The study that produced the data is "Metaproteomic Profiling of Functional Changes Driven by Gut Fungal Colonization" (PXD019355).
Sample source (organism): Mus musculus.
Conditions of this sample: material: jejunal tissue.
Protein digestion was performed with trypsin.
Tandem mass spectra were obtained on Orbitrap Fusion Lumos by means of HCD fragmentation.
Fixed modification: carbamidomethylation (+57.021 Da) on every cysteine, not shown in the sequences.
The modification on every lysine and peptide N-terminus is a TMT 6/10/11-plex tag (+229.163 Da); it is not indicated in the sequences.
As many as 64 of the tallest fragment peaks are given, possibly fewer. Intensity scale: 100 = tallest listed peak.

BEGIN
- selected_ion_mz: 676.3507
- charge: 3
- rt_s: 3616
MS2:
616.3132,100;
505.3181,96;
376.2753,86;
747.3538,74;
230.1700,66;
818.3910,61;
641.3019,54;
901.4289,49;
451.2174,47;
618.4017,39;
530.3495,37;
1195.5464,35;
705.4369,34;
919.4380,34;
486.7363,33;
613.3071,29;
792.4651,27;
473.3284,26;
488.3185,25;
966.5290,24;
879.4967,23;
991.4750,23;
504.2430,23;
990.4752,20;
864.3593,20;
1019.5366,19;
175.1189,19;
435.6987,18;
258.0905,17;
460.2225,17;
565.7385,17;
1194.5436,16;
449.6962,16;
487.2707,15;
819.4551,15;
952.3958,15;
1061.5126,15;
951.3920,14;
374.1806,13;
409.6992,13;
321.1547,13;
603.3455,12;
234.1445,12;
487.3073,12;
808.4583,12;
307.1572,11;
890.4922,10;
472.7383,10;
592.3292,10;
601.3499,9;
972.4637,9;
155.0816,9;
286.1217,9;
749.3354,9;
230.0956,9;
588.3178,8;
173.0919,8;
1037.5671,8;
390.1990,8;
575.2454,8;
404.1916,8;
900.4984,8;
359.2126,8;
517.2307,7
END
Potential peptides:
* EQEMATAASSSSLEK (almost certain, 99%)
PTMs: only the fixed ones | Formula: C78[13C]8H145N19[15N]2O32S | Calculated monoisotopic mass: 2026.0294 Da | Cleavages seen: 14 of 14 | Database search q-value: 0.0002 | Precursor neutral mass: 2026.030 Da | Termini: one end was not made by the enzyme
Annotation:
internal AT-H2O	155.0816
internal AT	173.0919
tag ion	230.1700
b1	359.2126
y1	376.2753
b2	487.2707
y2-H2O	487.3073
y2	505.3181
a3	588.3178
b3	616.3132
y3	618.4017
y4	705.4369
b4	747.3538
y5	792.4651
b5	818.3910
y6	879.4967
b6-H2O	901.4289
b6	919.4380
y7	966.5290
b7-H2O	972.4637
b7	990.4752
b7 iso1	991.4750
y8	1037.5671
b8	1061.5126